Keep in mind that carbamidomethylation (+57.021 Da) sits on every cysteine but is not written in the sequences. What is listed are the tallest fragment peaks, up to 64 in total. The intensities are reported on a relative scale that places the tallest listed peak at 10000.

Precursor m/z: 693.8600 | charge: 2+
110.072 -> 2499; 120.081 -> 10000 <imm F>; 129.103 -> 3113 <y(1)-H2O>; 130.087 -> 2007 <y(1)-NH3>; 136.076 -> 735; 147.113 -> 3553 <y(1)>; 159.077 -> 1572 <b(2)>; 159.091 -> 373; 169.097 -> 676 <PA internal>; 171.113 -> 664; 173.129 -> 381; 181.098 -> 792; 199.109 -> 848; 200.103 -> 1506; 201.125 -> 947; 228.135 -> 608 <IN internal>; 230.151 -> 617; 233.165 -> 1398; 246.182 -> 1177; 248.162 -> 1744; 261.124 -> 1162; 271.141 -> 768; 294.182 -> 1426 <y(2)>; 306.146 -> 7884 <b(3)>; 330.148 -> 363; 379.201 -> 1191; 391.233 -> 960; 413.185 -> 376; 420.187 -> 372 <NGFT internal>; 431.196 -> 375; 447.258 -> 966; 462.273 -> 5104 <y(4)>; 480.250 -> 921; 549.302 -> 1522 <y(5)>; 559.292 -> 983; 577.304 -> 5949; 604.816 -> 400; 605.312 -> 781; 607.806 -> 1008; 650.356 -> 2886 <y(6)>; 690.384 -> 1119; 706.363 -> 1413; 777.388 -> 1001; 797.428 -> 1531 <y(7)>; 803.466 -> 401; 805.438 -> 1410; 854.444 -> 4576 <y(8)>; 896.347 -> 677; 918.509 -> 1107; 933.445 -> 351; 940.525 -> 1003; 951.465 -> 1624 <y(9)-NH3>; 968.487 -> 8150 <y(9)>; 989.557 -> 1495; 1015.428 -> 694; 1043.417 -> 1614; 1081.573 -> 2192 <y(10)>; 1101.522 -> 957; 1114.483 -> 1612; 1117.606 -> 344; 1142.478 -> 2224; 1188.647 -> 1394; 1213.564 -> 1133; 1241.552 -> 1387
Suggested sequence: TGFINGFTSPAFK
Est. probability: 99%
Modified residues: none | Molecular formula: C66H95N15O18 | Share of listed intensity explained: 53% | Backbone bonds with an ion: 10 of 12 | From protein: La-related protein 4B (LARP4B, Q92615) | Organism: Homo sapiens | Residues the ladder does not order: T1-G2, P10-A11
Likely also present: AQAQALVTSELEK, 2+, precursor 694.38. Ions: b(2) 200.103, b(3) 271.141, y(6) 706.363, y(7) 805.438, y(9) 989.557, y(11) 1188.647

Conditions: The specimen is from Homo sapiens. Fragment ions were generated by HCD.